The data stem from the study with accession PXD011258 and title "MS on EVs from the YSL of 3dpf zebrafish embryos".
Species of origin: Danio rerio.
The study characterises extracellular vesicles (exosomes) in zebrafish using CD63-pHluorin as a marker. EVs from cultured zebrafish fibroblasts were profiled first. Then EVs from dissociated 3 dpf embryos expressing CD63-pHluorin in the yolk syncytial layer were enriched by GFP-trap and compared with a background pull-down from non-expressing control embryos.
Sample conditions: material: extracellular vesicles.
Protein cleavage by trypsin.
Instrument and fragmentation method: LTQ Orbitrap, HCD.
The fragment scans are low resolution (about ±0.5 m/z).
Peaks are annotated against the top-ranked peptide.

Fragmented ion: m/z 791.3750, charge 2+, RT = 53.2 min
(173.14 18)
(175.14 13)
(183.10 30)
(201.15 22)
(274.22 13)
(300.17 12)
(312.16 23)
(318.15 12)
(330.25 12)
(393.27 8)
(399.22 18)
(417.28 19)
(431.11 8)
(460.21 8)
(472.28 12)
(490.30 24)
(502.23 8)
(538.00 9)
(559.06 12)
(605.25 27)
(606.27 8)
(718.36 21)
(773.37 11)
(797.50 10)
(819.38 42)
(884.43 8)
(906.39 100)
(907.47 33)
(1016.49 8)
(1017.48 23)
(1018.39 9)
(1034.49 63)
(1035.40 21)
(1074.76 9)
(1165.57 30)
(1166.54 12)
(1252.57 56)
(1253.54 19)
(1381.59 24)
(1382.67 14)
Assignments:
* 173.14 = a2
* 175.14 = y1
* 183.10 = b2-H2O
* 201.15 = b2
* 274.22 = y2
* 312.16 = b3-H2O
* 330.25 = b3
* 399.22 = b4-H2O
* 417.28 = b4
* 472.28 = y4-H2O
* 490.30 = y4
* 605.25 = y5
* 606.27 = y5 M+1
* 718.36 = y6
* 819.38 = y7
* 906.39 = y8
* 907.47 = y8 M+1
* 1016.49 = y9-H2O
* 1017.48 = y9-NH3
* 1018.39 = y9-NH3 M+1
* 1034.49 = y9
* 1035.40 = y9 M+1
* 1165.57 = y10
* 1166.54 = y10 M+1
* 1252.57 = y11
* 1253.54 = y11 M+1
* 1381.59 = y12
* 1382.67 = y12 M+1
Best candidate: VTESMQSTLDSEVR (99%)
Mods: none
Elemental formula: C63H108N18O27S
Share of listed intensity explained: 86%
Bonds covered: 11 of 13
Organism: Danio rerio